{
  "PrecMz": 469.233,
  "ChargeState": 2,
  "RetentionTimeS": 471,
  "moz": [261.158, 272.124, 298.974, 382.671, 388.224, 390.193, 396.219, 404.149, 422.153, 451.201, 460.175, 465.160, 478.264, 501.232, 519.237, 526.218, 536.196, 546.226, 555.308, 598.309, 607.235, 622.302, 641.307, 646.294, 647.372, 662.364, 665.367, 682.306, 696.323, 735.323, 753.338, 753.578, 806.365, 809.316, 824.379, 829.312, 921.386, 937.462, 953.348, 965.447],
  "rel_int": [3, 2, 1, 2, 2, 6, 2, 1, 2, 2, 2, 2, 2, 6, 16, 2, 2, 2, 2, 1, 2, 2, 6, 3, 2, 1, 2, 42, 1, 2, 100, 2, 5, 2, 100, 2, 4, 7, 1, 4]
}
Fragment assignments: 261.158 = y3 +GGK, 390.193 = y4 +E, 519.237 = y5 +E, 682.306 = y6 +Y, 753.338 = y7 +A, 824.379 = y8 +A, 501.232 = y5-H2O, 735.323 = y7-H2O, 806.365 = y8-H2O, 937.462 = prec, 422.153 = internal YEE
Sequences that fit:
#1 IAAYEEGGK [almost certain]
Molecular formula: C41H64N10O15; Theoretical neutral mass: 936.4553 Da; Share of listed intensity explained: 83%; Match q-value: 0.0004; Precursor neutral mass: 936.451 Da; Order not shown by the fragments: G7-K9

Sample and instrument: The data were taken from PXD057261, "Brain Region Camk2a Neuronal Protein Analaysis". The sample comes from Mus musculus. Sample details: extract: BONCAT-labelled protein enrichment (DBCO beads). Peptides were generated by digestion with trypsin. Spectra from timsTOF Pro.